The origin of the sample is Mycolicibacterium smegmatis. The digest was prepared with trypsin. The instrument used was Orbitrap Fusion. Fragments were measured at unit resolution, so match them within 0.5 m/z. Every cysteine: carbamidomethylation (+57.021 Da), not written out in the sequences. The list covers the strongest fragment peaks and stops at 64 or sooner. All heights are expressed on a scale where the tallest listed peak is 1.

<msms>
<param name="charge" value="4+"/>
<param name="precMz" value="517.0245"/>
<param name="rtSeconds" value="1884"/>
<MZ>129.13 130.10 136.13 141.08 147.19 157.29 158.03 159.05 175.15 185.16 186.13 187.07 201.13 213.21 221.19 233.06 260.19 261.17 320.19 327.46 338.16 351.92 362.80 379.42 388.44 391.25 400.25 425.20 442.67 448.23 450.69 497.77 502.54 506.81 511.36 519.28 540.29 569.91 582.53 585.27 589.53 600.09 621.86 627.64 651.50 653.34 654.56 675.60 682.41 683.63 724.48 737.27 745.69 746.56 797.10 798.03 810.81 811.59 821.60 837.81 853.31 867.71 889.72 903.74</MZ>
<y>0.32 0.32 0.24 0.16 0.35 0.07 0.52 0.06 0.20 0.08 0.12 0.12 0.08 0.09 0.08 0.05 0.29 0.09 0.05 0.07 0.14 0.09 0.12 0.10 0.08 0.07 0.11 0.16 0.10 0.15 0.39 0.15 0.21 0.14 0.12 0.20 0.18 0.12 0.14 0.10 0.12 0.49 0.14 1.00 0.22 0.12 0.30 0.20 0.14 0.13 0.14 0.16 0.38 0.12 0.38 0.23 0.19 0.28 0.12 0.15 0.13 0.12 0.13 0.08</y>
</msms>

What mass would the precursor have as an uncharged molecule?
First m/z − 1.00728, then × 4: 2064.069 Da.

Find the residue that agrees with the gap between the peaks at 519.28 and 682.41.
Gap of 163.13 observed, consistent with residue mass 163.06 for tyrosine (Y).

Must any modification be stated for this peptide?
None to report.

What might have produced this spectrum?
NAPLTRPRPGHADYAGMLK
Est. probability: 99%

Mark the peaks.
ion	m/z
y1-H2O	129.13
immonium Y	136.13
y1	147.19
a2	158.03
b2	186.13
y2	260.19
b6++	327.46
y3	391.25
y4	448.23
b9++	502.54
y5	519.28
y17+++	627.64
b6	653.34
y6	682.41
b17++	903.74

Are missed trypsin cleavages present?
None present.

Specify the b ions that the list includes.
b2, b6, b9 and b17.

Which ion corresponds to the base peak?
m/z 627.64 is y17+++: the last 17 residues (PLTRPRPGHADYAGMLK), charge 3+.

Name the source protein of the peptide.
Chorismate synthase (aroC, A0QWQ9), residues 104 to 122.